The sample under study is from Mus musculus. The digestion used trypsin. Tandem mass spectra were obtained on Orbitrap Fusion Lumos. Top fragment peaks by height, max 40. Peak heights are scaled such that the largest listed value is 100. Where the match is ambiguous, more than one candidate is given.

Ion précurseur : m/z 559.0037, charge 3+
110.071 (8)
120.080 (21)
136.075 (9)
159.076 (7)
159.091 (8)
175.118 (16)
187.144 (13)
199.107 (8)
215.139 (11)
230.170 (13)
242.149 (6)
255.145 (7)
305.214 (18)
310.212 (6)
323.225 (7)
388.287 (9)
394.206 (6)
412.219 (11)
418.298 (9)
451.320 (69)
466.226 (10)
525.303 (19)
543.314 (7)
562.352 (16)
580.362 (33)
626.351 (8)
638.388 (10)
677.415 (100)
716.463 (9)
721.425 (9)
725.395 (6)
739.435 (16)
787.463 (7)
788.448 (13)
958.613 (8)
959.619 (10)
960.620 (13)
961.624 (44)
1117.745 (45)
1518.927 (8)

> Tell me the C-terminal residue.
Residue: lysine (K).

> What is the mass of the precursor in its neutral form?
Take the m/z, subtract 1.00728, multiply what remains by 3, and you get 1673.989 Da.

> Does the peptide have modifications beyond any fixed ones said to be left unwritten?
Yes; a TMTpro tag on K13.

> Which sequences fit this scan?
TGTGLLLTLQPEK[TMTpro] 99%

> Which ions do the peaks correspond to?
451.320 → y1+
580.362 → y2+
677.415 → y3+
159.076 → b2+
543.314 → b6+
562.352 → y2-H2O+
787.463 → y4-H2O+
788.448 → y4-NH3+
412.219 → b5-H2O+
525.303 → b6-H2O+
638.388 → b7-H2O+
739.435 → b8-H2O+
187.144 → LT-CO internal
215.139 → LT internal
242.149 → LQ internal
305.214 → whole tag